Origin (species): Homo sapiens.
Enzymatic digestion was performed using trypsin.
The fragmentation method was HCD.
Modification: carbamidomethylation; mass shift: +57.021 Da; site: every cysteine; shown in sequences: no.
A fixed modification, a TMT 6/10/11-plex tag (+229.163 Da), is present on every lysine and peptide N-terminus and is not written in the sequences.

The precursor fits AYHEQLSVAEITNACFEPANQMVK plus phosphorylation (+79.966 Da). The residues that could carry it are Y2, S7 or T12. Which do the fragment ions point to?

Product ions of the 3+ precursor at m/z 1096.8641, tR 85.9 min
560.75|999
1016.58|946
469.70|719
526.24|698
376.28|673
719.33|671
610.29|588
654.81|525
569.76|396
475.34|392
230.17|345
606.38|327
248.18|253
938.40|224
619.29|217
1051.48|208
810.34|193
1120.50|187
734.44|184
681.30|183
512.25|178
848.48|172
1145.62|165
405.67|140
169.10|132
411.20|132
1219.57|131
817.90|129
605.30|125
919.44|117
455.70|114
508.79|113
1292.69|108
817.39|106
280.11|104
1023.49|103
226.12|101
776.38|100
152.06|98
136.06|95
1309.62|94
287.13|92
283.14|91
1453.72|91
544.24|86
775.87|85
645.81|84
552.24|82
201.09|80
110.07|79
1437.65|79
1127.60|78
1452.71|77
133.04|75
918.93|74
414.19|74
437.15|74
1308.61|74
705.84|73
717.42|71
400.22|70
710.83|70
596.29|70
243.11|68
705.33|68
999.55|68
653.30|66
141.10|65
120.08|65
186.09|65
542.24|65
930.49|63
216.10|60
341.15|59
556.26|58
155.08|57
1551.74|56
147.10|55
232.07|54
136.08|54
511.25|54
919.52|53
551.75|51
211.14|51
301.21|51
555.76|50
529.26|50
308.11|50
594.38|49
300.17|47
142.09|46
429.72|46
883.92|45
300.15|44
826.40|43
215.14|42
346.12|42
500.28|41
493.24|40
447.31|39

Judged by b5^2+ at 469.70, b6^2+ at 526.24 and b5 at 938.40, the fit is to Y2 and not to S7. On the basis of b5^2+ at 469.70, b6^2+ at 526.24 and b10^2+ at 719.33, the site that fits is Y2, not T12. So it is Y2: AY[Phospho]HEQLSVAEITNACFEPANQMVK.

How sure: 0.99
Peaks accounted for: 376.28: y1 +K | 475.34: y2 +V | 606.38: y3 +M | 734.44: y4 +Q | 848.48: y5 +N | 919.52: y6 +A | 1016.58: y7 +P | 508.79: y7^2+ | 1145.62: y8 +E | 1292.69: y9 +F | 1452.71: y10 +C | 301.21: b1 +A | 544.24: b2 +Y[Phospho] | 681.30: b3 +H | 341.15: b3^2+ | 810.34: b4 +E | 405.67: b4^2+ | 938.40: b5 +Q | 469.70: b5^2+ | 1051.48: b6 +L | 526.24: b6^2+ | 569.76: b7^2+ +S | 619.29: b8^2+ +V | 1308.61: b9 +A | 654.81: b9^2+ | 1437.65: b10 +E | 719.33: b10^2+ | 775.87: b11^2+ +I | 826.40: b12^2+ +T | 918.93: b14^2+ +NA | 717.42: y4-17 | 999.55: y7-17 | 500.28: y7-17^2+ | 1127.60: y8-18 | 1120.50: b7-18 | 560.75: b7-18^2+ | 1219.57: b8-18 | 610.29: b8-18^2+ | 645.81: b9-18^2+ | 710.83: b10-17^2+ | 817.39: b12-18^2+ | 653.30: a3 | 1023.49: a6 | 141.10: internal PA-28 | 169.10: internal PA | 186.09: internal NA | 201.09: internal AE | 215.14: internal IT | 216.10: internal TN | 232.07: internal AC | 243.11: internal NQ | 280.11: internal CF-28 | 283.14: internal PAN | 287.13: internal TNA | 300.15: internal VAE | 308.11: internal CF | 346.12: internal NAC | 400.22: internal ITNA | 411.20: internal PANQ | 437.15: internal CFE | 542.24: internal PANQM | 110.07: imm(H) | 120.08: imm(F) | 133.04: imm(C(cam)) | 136.08: imm(Y) | 230.17: cleaved tag | 776.38: b11^2+ 13C | 817.90: b12-18^2+ 13C | 919.44: b14^2+ 13C | 1309.62: b9 13C | 1453.72: y10 13C